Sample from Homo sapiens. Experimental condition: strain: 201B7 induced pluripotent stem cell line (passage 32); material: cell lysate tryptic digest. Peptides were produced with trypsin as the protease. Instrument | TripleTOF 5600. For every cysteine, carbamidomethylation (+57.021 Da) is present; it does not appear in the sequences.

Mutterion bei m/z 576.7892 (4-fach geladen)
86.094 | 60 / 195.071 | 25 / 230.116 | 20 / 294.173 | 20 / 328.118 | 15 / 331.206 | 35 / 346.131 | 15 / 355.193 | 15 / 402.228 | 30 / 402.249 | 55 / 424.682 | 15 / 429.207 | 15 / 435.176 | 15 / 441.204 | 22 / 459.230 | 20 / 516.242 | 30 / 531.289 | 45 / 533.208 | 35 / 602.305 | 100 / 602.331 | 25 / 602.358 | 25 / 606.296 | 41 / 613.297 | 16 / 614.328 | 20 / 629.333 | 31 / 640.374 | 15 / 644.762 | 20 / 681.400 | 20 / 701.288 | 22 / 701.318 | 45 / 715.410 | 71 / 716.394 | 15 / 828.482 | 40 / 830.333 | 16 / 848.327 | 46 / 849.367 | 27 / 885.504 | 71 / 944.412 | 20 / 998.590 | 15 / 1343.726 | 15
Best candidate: TQTSDPAM[Oxidation]LPTM[Oxidation]IGLLAEAGVR - 90%
Modified residues: oxidation on M8 and oxidation on M12
Calculated mass: 2303.1501 Da
Precursor mass error: -9.7 ppm
Explained intensity: 48%
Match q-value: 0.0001
Protein match: D-3-phosphoglycerate dehydrogenase (PHGDH, O43175)
Residues: 470-491
Protein's organism: Homo sapiens
Fragment ions: imm(L/I) = 86.094, b2 = 230.116, y3 = 331.206, y4 = 402.249, M[Oxidation]LPT internal = 459.230, y5 = 531.289, y6 = 602.331, PTM[Oxidation]IGL internal = 629.333, b7 = 701.318, y7 = 715.410, y8 = 828.482, b8-H2O = 830.333, y9 = 885.504, b9-NH3 = 944.412, y10 = 998.590, y13 = 1343.726